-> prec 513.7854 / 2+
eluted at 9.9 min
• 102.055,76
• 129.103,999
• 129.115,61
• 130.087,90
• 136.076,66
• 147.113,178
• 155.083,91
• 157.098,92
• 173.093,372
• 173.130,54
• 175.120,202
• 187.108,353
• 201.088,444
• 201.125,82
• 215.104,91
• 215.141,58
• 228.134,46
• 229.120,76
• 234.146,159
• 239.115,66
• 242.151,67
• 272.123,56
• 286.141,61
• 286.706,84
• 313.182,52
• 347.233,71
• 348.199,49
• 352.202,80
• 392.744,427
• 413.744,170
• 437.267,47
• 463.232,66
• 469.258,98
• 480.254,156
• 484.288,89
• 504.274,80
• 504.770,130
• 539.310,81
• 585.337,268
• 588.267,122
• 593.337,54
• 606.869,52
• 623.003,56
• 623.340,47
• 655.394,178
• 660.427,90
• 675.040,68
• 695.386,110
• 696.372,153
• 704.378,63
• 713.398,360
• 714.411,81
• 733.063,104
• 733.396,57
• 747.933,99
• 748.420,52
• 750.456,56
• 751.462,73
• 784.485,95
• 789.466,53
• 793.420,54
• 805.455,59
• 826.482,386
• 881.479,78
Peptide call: AEIQTHISK
How sure: 99%
Modifications: none
Theoretical neutral mass: 1025.5506 Da
Precursor error: +5.5 ppm
Share of listed intensity explained: 50%
Source protein: Rubredoxin-like domain-containing protein (SAMN02745219_03240, A0A1M6LTJ8)
Measured neutral mass: 1025.556 Da
Residues whose order the peaks leave open: A1-E2
Peak identities:
y1	147.113
y2	234.146
y3	347.233
y4	484.288
y5	585.337
y6	713.398
y7	826.482
y7^2+	413.744
b2	201.088
b7	793.420
y1-18	129.103
y1-17	130.087
y6-18	695.386
y6-17	696.372
y6-18^2+	348.199
y8-18^2+	469.258
a2	173.093
int(THI)	352.202
immonium E	102.055

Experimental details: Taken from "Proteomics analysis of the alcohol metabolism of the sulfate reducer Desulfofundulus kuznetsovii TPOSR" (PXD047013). The analysed material came from Desulfofundulus sp. TPOSR. Enzymatic digestion was performed using trypsin. The instrument was Orbitrap Exploris 480, and the fragmentation method was HCD.